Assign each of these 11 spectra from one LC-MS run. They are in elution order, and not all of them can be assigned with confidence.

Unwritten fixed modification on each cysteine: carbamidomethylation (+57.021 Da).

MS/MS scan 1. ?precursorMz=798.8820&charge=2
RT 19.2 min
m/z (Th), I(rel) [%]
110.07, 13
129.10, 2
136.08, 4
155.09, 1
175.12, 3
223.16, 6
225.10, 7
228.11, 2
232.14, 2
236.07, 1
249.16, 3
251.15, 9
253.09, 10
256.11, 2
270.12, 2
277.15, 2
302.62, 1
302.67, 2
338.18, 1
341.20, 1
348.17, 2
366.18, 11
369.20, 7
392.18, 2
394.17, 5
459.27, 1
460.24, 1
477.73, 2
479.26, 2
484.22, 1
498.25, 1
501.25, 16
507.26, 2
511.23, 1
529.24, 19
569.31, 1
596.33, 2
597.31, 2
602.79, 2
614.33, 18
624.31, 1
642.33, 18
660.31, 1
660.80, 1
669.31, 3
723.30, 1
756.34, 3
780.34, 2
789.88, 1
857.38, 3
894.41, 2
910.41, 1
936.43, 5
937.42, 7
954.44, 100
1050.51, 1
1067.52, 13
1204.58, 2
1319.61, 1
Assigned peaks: y1 +R (175.12) | y2 +G (232.14) | y3 +H (369.20) | y4 +E (498.25) | y6 +GN (669.31) | y7 +S (756.34) | y8 +T (857.38) | y9 +P (954.44) | y9(2+) (477.73) | y10 +L (1067.52) | y11 +H (1204.58) | y11(2+) (602.79) | y12 +D (1319.61) | y12(2+) (660.31) | b2 +YL (277.15) | b3 +D (392.18) | b4 +H (529.24) | b5 +L (642.33) | y9-H2O (936.43) | y9-NH3 (937.42) | b4-H2O (511.23) | b5-H2O (624.31) | a2 (249.16) | a4 (501.25) | a5 (614.33) | prec-NH3(2+) (789.88) | int HL-CO (223.16) | int DH-CO (225.10) | int HL (251.15) | int DH (253.09) | int LDH (366.18) | int LDHL (479.26) | immonium H (110.07) | immonium Y (136.08)
Putative IDs:
#1 YLDHLPTSGNEHGR isolated at M+1 (0.99)
Formula: C68H102N22O23
Theoretical neutral mass: 1594.7488 Da
Bond coverage: 11 of 13
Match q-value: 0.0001
From protein: fumarate hydratase (EmuJ_000256500, A0A087W2H9)
Neutral mass: 1595.749 Da (M+1 peak)
Residues whose order the peaks leave open: Y1-L2, G9-N10

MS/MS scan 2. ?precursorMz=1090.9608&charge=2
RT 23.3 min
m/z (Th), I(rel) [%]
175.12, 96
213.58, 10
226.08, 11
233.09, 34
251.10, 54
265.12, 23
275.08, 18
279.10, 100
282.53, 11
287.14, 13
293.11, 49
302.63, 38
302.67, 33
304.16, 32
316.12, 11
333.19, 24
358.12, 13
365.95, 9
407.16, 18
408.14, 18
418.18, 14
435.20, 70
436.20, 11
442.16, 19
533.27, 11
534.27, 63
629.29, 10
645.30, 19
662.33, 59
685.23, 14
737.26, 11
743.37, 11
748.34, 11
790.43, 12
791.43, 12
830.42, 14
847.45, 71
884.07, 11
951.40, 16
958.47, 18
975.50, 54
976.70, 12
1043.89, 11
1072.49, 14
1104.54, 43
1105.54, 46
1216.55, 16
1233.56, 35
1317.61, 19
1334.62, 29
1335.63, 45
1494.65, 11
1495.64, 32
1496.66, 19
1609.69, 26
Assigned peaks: y1 +R (175.12) | y2 +E (304.16) | y3 +M (435.20) | y4 +V (534.27) | y5 +Q (662.33) | y6 +K (790.43) | y7 +G (847.45) | y8 +Q (975.50) | y9 +E (1104.54) | y11 +TE (1334.62) | y12 +C (1494.65) | b2 +YD (279.10) | b3 +Y (442.16) | b5 +EN (685.23) | y2-NH3 (287.14) | y3-NH3 (418.18) | y5-NH3 (645.30) | y7-NH3 (830.42) | y8-NH3 (958.47) | y10-NH3 (1216.55) | y11-NH3 (1317.61) | a2 (251.10) | int YE-CO (265.12) | int NC (275.08) | int YE (293.11) | int YEN (407.16) | int DYE (408.14) | y9 iso1 (1105.54) | y11 iso1 (1335.63)
Putative IDs:
#1 YDYENCTEEQGKQVMER isolated at M+2 (0.75)
#2 YDYEN[+0.9840]CTEEQGKQVMER isolated at M+1 (0.20)
The 1 Da shift has two readings: isotope or deamidation.
From protein: phosphoglucomutase (alpha-D-glucose-1,6-bisphosphate-dependent) (EmuJ_000943900, A0A068YB15)
Neutral mass: 2179.907 Da (M+2 peak)

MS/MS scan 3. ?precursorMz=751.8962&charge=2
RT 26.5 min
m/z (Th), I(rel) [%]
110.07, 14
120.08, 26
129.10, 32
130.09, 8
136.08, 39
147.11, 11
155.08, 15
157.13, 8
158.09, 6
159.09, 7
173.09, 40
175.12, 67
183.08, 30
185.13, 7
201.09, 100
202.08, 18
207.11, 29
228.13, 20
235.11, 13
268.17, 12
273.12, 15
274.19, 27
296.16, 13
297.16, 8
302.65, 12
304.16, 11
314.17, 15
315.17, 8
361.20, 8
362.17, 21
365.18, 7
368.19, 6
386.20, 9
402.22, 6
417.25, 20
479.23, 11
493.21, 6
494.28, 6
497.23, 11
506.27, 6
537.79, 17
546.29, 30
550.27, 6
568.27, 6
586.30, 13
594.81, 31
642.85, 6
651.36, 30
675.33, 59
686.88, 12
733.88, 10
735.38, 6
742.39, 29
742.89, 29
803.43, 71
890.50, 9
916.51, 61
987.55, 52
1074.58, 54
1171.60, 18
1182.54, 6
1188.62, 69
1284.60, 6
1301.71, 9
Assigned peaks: y1 +R (175.12) | y2 +E (304.16) | y3 +I (417.25) | y4 +E (546.29) | y5 +E (675.33) | y6 +K (803.43) | y6(2+) (402.22) | y7 +L (916.51) | y8 +A (987.55) | y8(2+) (494.28) | y9 +S (1074.58) | y9(2+) (537.79) | y10 +N (1188.62) | y10(2+) (594.81) | y11 +I (1301.71) | y11(2+) (651.36) | y12(2+) +A (686.88) | b2 +EA (201.09) | b3 +I (314.17) | y1-NH3 (158.09) | y10-NH3 (1171.60) | y10-NH3(2+) (586.30) | y11-NH3(2+) (642.85) | b2-H2O (183.08) | b3-H2O (296.16) | b5-H2O (497.23) | b6-H2O (568.27) | a2 (173.09) | prec-H2O(2+) (742.39) | prec-NH3(2+) (742.89) | int AI-CO (157.13) | int AI (185.13) | int NS (202.08) | int IN (228.13) | int NSA (273.12) | int INS-H2O (297.16) | int INS (315.17) | int AINS (386.20)
Putative IDs:
#1 EAINSALKEEIER isolated at M+1 (0.99)
Formula: C63H108N18O24
Theoretical neutral mass: 1500.7784 Da
Bond coverage: 12 of 12
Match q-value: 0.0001
From protein: Pyruvate dehydrogenase E1 component subunit beta (EmuJ_000956200, A0A068YHS6)
Neutral mass: 1501.778 Da (M+1 peak)
Residues whose order the peaks leave open: none

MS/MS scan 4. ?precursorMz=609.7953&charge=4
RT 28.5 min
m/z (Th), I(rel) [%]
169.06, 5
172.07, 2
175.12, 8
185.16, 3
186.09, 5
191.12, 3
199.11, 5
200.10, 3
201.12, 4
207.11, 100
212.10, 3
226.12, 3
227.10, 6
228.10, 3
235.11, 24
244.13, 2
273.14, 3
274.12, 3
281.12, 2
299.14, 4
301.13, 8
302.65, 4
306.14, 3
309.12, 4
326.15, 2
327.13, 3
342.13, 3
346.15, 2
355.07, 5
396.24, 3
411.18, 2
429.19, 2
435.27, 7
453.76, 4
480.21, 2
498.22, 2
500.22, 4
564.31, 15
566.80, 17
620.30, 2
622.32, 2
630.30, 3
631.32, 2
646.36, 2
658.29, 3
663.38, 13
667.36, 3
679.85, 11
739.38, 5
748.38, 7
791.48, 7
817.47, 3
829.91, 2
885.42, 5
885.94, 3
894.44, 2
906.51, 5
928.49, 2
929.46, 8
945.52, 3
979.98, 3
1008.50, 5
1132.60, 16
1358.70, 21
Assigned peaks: y1 +R (175.12) | y3 +FI (435.27) | y4 +E (564.31) | y5 +V (663.38) | y6 +K (791.48) | y6(2+) (396.24) | y7(2+) +D (453.76) | y9 +PE (1132.60) | y9(2+) (566.80) | y10(2+) +E (631.32) | y11 +P (1358.70) | y11(2+) (679.85) | y12(2+) +H (748.38) | y13(2+) +Y (829.91) | y15(2+) +AQ (929.46) | y16(2+) +T (979.98) | y17(2+) +G (1008.50) | b2 +SF (235.11) | b3 +A (306.14) | y5-NH3 (646.36) | y10-H2O(2+) (622.32) | y12-H2O(2+) (739.38) | y14-NH3(2+) (885.42) | a2 (207.11) | int NG (172.07) | int AN (186.09) | int PE-CO (199.11) | int AQ (200.10) | int PE (227.10) | int DK (244.13) | int YH-CO (273.14) | int YH (301.13) | int PED (342.13) | int QYH (429.19) | int AQYH (500.22)
Putative IDs:
#1 SFANGTAQYHPEPEDKVEFIR isolated at M+1 (0.70)
#2 SFAN[+0.9840]GTAQYHPEPEDKVEFIR (0.25)
The 1 Da shift has two readings: isotope or deamidation.
From protein: NADP dependent malic enzyme (EmuJ_000695200, A0A068Y3R1)
Neutral mass: 2435.152 Da (M+1 peak)

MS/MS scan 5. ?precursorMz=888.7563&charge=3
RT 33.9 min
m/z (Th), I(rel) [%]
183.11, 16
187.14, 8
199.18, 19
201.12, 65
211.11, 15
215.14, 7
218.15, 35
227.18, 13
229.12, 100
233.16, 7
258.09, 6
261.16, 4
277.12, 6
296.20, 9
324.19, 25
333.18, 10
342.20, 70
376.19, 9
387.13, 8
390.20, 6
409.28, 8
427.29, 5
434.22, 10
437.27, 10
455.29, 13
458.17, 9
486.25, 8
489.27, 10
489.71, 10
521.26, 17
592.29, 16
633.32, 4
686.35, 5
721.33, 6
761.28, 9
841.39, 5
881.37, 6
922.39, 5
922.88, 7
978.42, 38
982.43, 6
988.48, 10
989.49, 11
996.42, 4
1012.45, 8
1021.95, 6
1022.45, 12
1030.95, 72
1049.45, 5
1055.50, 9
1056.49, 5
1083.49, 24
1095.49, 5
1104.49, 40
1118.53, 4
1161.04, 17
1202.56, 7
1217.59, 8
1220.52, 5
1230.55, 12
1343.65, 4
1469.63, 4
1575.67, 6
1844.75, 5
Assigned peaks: y2 +AK (218.15) | y3 +D (333.18) | y4 +T (434.22) | y5 +S (521.26) | y6 +A (592.29) | y7 +E (721.33) | y8 +C (881.37) | y9 +P (978.42) | y9(2+) (489.71) | y10 +A (1049.45) | y12 +GN (1220.52) | y15 +PEE (1575.67) | y18(2+) +TMR (982.43) | y19(2+) +P (1030.95) | y20(2+) +F (1104.49) | y21(2+) +I (1161.04) | b2 +EV (229.12) | b3 +I (342.20) | b4 +I (455.29) | y19-H2O(2+) (1021.95) | y19-NH3(2+) (1022.45) | y20-H2O(2+) (1095.49) | b2-H2O (211.11) | b3-H2O (324.19) | b4-H2O (437.27) | a2 (201.12) | a4 (427.29) | int II-CO (199.18) | int II (227.18) | int IF-CO (233.16) | int PC (258.09) | int IF (261.16) | int PCE (387.13) | int APCE (458.17) | int PTMR (486.25)
Putative IDs:
#1 EVIIFPTMRPEEGNAPCEASTDAK isolated at M+2 (0.99)
Formula: C113H180N30O40S2
Theoretical neutral mass: 2661.2415 Da
Bond coverage: 16 of 23
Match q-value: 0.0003
From protein: Lysine--tRNA ligase (A0A068Y2T6)
Neutral mass: 2663.247 Da (M+2 peak)
Residues whose order the peaks leave open: E1-V2, T7-R9, P10-E12, G13-N14, A23-K24

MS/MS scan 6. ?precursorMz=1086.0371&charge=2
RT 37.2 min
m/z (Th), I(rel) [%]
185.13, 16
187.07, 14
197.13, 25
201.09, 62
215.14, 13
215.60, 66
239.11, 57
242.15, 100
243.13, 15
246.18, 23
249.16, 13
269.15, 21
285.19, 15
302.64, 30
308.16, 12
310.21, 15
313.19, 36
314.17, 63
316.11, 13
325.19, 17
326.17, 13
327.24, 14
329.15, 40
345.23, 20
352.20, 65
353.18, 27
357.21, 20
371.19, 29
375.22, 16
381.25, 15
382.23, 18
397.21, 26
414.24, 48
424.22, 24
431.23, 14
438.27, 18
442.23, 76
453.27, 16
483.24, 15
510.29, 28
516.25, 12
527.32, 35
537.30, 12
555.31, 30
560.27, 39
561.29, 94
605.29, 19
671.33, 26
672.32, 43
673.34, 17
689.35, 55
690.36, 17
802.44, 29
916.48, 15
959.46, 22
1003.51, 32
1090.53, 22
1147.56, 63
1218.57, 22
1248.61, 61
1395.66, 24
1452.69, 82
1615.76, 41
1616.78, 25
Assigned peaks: y2 +VK (246.18) | y3 +E (375.22) | y5 +GE (561.29) | y6 +Q (689.35) | y8 +NI (916.48) | y9 +S (1003.51) | y10 +S (1090.53) | y11 +G (1147.56) | y12 +T (1248.61) | y13 +F (1395.66) | y14 +G (1452.69) | y15 +Y (1615.76) | b3 +AGI (242.15) | b4 +A (313.19) | b5 +E (442.23) | b6 +L (555.31) | y3-H2O (357.21) | y6-H2O (671.33) | y6-NH3 (672.32) | b5-H2O (424.22) | b6-H2O (537.30) | a4 (285.19) | a5 (414.24) | a6 (527.32) | int IA (185.13) | int GE (187.07) | int AE (201.09) | int EL-CO (215.14) | int EL (243.13) | int IAE (314.17) | int GEE (316.11) | int GIAE (371.19)
Putative IDs:
#1 AGIAELYGFTGSSNIQGEEVK isolated at M+1 (0.99)
Formula: C95H148N24O34
Theoretical neutral mass: 2169.0590 Da
Bond coverage: 15 of 20
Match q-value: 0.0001
Neutral mass: 2170.060 Da (M+1 peak)
Residues whose order the peaks leave open: A1-I3, N14-I15, G17-E18, V20-K21

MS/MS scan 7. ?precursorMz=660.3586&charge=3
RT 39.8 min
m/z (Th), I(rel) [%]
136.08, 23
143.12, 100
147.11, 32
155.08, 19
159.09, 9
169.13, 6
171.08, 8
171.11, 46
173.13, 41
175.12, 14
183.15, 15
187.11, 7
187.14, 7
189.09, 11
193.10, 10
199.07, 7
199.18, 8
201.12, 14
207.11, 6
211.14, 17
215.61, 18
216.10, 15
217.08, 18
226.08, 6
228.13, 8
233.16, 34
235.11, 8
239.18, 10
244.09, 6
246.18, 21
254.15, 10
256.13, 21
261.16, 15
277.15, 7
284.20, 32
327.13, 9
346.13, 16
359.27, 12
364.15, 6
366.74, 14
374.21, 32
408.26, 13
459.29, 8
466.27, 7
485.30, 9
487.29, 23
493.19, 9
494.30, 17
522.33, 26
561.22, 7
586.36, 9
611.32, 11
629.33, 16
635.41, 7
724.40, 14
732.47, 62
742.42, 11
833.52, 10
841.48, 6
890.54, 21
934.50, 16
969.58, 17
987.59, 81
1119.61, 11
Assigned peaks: y1 +K (147.11) | y2 +V (246.18) | y3 +I (359.27) | y4 +Y (522.33) | y5 +I (635.41) | y6 +P (732.47) | y6(2+) (366.74) | y7 +T (833.52) | y8 +G (890.54) | y9 +P (987.59) | y9(2+) (494.30) | b2 +GI (171.11) | b3 +I (284.20) | y7-H2O(2+) (408.26) | y9-H2O (969.58) | y9-H2O(2+) (485.30) | b6-H2O (629.33) | a2 (143.12) | int PG (155.08) | int PI-CO (183.15) | int FS-CO (207.11) | int PI (211.14) | int NT (216.10) | int EN-H2O (226.08) | int IF-CO (233.16) | int FS (235.11) | int EN (244.09) | int TPG (256.13) | int IF (261.16) | int IY (277.15) | int FSE (364.15) | int PIY (374.21) | int PGTPI (466.27) | int PIYI (487.29) | int FSEE (493.19) | int PIYIV (586.36) | immonium Y (136.08)
Putative IDs:
#1 GIIFSEENTPGTPIYIVK isolated at M+1 (0.99)
Formula: C92H144N20O28
Theoretical neutral mass: 1977.0459 Da
Bond coverage: 11 of 17
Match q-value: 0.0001
From protein: Elongation factor 2 (EmuJ_000865300, A0A068Y960)
Neutral mass: 1978.054 Da (M+1 peak)
Residues whose order the peaks leave open: G1-I2, F4-T9

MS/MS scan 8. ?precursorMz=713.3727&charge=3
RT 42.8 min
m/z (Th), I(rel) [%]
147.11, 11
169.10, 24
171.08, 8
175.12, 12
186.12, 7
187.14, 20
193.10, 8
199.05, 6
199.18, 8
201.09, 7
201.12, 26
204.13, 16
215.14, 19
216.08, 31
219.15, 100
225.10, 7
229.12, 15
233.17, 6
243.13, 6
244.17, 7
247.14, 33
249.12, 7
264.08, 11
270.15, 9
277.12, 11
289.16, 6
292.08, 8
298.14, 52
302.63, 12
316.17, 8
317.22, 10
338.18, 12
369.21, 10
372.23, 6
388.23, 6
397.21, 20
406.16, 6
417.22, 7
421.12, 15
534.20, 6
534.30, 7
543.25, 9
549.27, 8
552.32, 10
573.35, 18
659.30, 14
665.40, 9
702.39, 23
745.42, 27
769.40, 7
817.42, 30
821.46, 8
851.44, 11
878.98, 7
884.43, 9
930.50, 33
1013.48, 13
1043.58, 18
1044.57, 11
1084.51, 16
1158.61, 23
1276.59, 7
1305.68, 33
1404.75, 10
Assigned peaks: y1 +R (175.12) | y2 +N (289.16) | y3 +V (388.23) | y5 +GK (573.35) | y6 +E (702.39) | y7 +D (817.42) | y8 +I (930.50) | y9 +I (1043.58) | y10 +D (1158.61) | y11 +F (1305.68) | y12 +V (1404.75) | y15(2+) +PAE (851.44) | b2 +FV (247.14) | b3-H2O (316.17) | b4-H2O (417.22) | a2 (219.15) | int TPA (270.15) | int PAE (298.14) | int PAEV (397.21) | int PAEVFD (659.30)
Putative IDs:
#1 FVSTPAEVFDIIDEGKVNR isolated at M+2 (0.99)
Formula: C96H150N24O31
Theoretical neutral mass: 2135.0899 Da
Bond coverage: 13 of 18
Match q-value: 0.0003
From protein: Kinesin-like protein (EmuJ_001025000, A0A068YK45)
Neutral mass: 2137.096 Da (M+2 peak)
Residues whose order the peaks leave open: F1-V2, S3-T4, P5-E7, G15-K16

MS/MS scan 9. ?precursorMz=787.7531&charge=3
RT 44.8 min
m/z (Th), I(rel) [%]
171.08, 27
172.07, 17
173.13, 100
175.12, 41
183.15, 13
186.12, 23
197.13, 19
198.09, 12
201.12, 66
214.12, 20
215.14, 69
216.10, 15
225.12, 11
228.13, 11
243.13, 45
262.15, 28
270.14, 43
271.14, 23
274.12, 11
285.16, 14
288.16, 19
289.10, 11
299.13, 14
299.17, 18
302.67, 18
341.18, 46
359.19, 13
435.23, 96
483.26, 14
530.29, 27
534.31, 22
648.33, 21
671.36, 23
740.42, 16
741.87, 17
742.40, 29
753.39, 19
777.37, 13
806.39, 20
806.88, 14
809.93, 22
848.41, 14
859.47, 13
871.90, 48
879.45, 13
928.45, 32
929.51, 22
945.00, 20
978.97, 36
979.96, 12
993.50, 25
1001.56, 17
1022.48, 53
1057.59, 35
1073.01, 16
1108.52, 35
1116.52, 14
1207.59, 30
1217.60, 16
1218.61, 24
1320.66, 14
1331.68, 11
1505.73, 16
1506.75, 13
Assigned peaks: y1 +R (175.12) | y3 +PY (435.23) | y4 +V (534.31) | y5 +H (671.36) | y7 +HA (879.45) | y8 +N (993.50) | y9 +D (1108.52) | y10 +V (1207.59) | y11 +L (1320.66) | y13(2+) +NA (753.39) | y15(2+) +VI (859.47) | y17(2+) +GN (945.00) | b2 +SL (201.12) | b3 +S (288.16) | b4 +A (359.19) | b8 (742.40) | b16(2+) (809.93) | b3-H2O (270.14) | b4-H2O (341.18) | a2 (173.13) | int GN (172.07) | int NV-CO (186.12) | int VP (197.13) | int NV (214.12) | int IN (228.13) | int GNV (271.14) | int LGN (285.16) | int INA (299.17)
Putative IDs:
#1 SLSALGNVINALVDNHAHVPYR isolated at M+1 (0.99)
Formula: C104H166N32O31
Theoretical neutral mass: 2359.2397 Da
Bond coverage: 17 of 21
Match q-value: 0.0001
From protein: Kinesin-like protein (EmuJ_001025000, A0A068YK45)
Neutral mass: 2360.237 Da (M+1 peak)
Residues whose order the peaks leave open: S1-L2, G6-N7, N10-A11, P20-Y21

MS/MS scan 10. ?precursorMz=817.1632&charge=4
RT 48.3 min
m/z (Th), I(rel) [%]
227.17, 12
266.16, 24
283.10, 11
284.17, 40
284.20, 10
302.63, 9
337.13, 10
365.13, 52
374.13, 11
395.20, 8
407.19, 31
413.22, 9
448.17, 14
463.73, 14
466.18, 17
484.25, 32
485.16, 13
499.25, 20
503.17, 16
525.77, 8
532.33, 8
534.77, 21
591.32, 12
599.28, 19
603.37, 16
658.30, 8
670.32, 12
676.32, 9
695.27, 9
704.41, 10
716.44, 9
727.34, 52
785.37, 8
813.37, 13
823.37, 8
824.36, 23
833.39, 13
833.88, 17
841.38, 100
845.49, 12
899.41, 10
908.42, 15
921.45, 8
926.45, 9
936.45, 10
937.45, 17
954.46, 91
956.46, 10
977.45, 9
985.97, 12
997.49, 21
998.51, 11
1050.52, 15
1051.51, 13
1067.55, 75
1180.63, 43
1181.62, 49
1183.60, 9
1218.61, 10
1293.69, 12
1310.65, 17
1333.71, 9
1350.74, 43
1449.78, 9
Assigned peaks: y2 +HK (284.17) | y3 +E (413.22) | y4 +A (484.25) | y5 +D (599.28) | y6 +A (670.32) | y7 +G (727.34) | y8 +N (841.38) | y9 +L (954.46) | y10 +L (1067.55) | y11 +L (1180.63) | y13 +GL (1350.74) | b3 +CGF (365.13) | b4 +T (466.18) | b6 +PL (676.32) | b7 +H (813.37) | b7(2+) (407.19) | b8 +L (926.45) | b8(2+) (463.73) | b9 +A (997.49) | b9(2+) (499.25) | b10(2+) +A (534.77) | b11 +L (1181.62) | b11(2+) (591.32) | b12 +E (1310.65) | b19(2+) (985.97) | y2-H2O (266.16) | y3-H2O (395.20) | y8-H2O (823.37) | y8-NH3 (824.36) | y9-H2O (936.45) | y9-NH3 (937.45) | y13-NH3 (1333.71) | b4-H2O (448.17) | b6-H2O (658.30) | b10-H2O (1050.52) | b10-H2O(2+) (525.77) | b16-H2O(2+) (833.39) | b16-NH3(2+) (833.88) | b17-NH3(2+) (899.41) | b19-NH3(2+) (977.45) | a3 (337.13) | a7 (785.37) | int LL (227.17) | int GLL (284.20) | int GNSD (374.13) | int PLHLA (532.33) | int PLHLAA (603.37)
Putative IDs:
#1 CGFTPLHLAALEGNSDMVGLLLLNGADAEHK isolated at M+2 (0.95)
Formula: C142H227N39O45S2
Theoretical neutral mass: 3262.6115 Da
Bond coverage: 21 of 30
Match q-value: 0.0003
From protein: Ankyrin (A0A068Y9K1)
Neutral mass: 3264.624 Da (M+2 peak)
Residues whose order the peaks leave open: C1-F3, P5-L6, G13-V18, H30-K31

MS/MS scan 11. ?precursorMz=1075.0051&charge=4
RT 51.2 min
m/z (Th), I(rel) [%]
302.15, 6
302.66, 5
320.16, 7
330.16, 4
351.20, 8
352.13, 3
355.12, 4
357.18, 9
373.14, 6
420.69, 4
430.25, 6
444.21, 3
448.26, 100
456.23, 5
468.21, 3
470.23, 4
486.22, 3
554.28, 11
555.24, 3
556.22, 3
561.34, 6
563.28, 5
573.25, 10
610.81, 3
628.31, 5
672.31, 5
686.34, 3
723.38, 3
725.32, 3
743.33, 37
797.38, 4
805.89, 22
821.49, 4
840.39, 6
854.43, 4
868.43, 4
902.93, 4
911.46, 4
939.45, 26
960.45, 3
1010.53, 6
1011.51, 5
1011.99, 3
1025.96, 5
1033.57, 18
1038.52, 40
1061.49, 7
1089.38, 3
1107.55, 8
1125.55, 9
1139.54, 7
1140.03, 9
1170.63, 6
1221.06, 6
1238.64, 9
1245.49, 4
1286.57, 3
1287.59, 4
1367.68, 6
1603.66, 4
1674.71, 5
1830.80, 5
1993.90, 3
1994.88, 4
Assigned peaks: y3 +FGK (351.20) | y4 +P (448.26) | y5 +I (561.34) | y7 +FL (821.49) | y9 +PD (1033.57) | y10 +H (1170.63) | y16(2+) (902.93) | y17(2+) +D (960.45) | y18(2+) +M (1025.96) | y19(2+) +A (1061.49) | y21(2+) +GV (1139.54) | y22(2+) +Y (1221.06) | y23(2+) +M (1286.57) | b6 (628.31) | b7 +D (743.33) | b8 +P (840.39) | b8(2+) (420.69) | b9 +V (939.45) | b9(2+) (470.23) | b10 +V (1038.52) | b11 +S (1125.55) | b11(2+) (563.28) | b12 +L (1238.64) | b13 +E (1367.68) | b15(2+) +NE (805.89) | y4-H2O (430.25) | b7-H2O (725.32) | b11-H2O (1107.55) | b11-H2O(2+) (554.28) | b12-H2O(2+) (610.81) | b15-NH3(2+) (797.38) | b24-H2O(2+) (1287.59) | a9 (911.46) | a10 (1010.53) | int PFG (302.15) | int YGV (320.16) | int SLE (330.16) | int MYG (352.13) | int ENE-H2O (355.12) | int LEN (357.18) | int ENE (373.14) | int SLEN (444.21) | int LENE (486.22)
Putative IDs:
#1 AGIRDDDPVVSLENELMYGVAMDTSDEAMHPDFLIPFGK isolated at M+2 (0.98)
Formula: C188H288N46O63S3
Theoretical neutral mass: 4293.9908 Da
Bond coverage: 22 of 38
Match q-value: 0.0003
From protein: Pyruvate dehydrogenase E1 component subunit beta (EmuJ_000956200, A0A068YHS6)
Neutral mass: 4295.991 Da (M+2 peak)
Residues whose order the peaks leave open: A1-D6, N14-E15, G19-V20, T24-M29, P31-D32, F33-L34, F37-K39

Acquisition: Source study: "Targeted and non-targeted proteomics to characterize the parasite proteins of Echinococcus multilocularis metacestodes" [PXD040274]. Biological source: Echinococcus multilocularis. Sample conditions: material: metacestode vesicle tissue; method: nanoLC C18, Q Exactive, data-dependent label-free. Enzyme: trypsin. Method used for fragmentation: HCD.